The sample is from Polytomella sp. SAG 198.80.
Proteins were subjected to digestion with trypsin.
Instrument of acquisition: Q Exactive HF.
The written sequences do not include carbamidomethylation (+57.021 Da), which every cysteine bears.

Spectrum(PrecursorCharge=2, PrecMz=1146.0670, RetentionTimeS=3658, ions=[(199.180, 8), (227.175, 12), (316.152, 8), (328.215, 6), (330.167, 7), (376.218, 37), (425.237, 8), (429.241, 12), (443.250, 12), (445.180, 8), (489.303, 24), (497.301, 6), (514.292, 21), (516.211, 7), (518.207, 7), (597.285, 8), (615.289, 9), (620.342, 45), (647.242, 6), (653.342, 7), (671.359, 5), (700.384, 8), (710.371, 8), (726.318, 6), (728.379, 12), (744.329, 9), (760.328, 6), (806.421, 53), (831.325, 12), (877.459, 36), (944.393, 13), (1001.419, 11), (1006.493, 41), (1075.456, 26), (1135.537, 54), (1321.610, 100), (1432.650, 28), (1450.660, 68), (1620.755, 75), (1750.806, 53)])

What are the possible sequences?
LLTDVEGLEWEEAWMITQK (prob. 99%)

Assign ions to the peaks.
1321.610 y10; 1620.755 y13; 1450.660 y11; 1135.537 y9; 806.421 y6; 620.342 y5; 1006.493 y8; 376.218 y3; 877.459 y7; 1432.650 y11-H2O; 489.303 y4; 443.250 b4; 227.175 b2; 728.379 b7; 710.371 b7-H2O; 199.180 a2; 425.237 b4-H2O; 700.384 a7; 653.342 b6-H2O; 518.207 EAWM internal; 330.167 LTD internal; 516.211 WEEA internal; 671.359 b6